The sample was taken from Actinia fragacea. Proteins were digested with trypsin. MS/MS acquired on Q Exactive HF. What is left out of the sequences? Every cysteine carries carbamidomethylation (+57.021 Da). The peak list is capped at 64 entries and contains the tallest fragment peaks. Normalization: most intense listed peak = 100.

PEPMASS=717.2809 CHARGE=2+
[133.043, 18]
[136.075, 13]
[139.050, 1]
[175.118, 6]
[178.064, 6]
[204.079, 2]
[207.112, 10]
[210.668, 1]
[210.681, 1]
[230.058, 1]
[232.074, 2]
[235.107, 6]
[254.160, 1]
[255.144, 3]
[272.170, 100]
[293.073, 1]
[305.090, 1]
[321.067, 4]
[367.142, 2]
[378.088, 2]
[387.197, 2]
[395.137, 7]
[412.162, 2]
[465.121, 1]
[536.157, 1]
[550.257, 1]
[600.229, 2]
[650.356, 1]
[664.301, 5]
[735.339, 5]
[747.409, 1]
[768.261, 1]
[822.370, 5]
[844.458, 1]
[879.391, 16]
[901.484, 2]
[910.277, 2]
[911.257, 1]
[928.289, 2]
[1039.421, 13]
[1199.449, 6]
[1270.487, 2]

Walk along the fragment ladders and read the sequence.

The neutral mass of the precursor (m/z 717.2809, 2+) is 1432.547 Da.

Reading the y ions from the C-terminus, with water plus a proton (19.018) as the start:
y1 175.118: +156.100 = R
y2 272.170: +97.052 = P
y3 387.197: +115.027 = D
y4 550.257: +163.060 = Y
y5 664.301: +114.044 = N
y6 735.339: +71.038 = A
y7 822.370: +87.031 = S
y8 879.391: +57.021 = G
y9 1039.421: +160.030 = C(+57.02)
y10 1199.449: +160.028 = C(+57.02)
y11 1270.487: +71.038 = A
From the final y ion to the whole peptide (MH+): 163.07 = Y

Here is the b series, read from the N-terminus and starting from a proton (1.007):
b2 235.107: +234.100 = maybe A + Y, or F + S, or H + P; order not shown
b3 395.137: +160.030 = C(+57.02)

The sequence assigned to this spectrum is YACCGSANYDPR, and its computed mass is 1432.550 Da.

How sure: firm, 99%
Annotation: 133.043 -> imm C(cam), 136.075 -> imm Y, 175.118 -> y1, 204.079 -> internal-AC-28, 207.112 -> a2, 232.074 -> internal-AC, 235.107 -> b2, 254.160 -> y2-18, 255.144 -> y2-17, 272.170 -> y2, 293.073 -> internal-CC-28, 305.090 -> internal-CGS, 321.067 -> internal-CC, 367.142 -> a3, 378.088 -> internal-CCG, 387.197 -> y3, 395.137 -> b3, 465.121 -> internal-CCGS, 550.257 -> y4, 600.229 -> y10^2, 664.301 -> y5, 735.339 -> y6, 822.370 -> y7, 879.391 -> y8, 1039.421 -> y9, 1199.449 -> y10, 1270.487 -> y11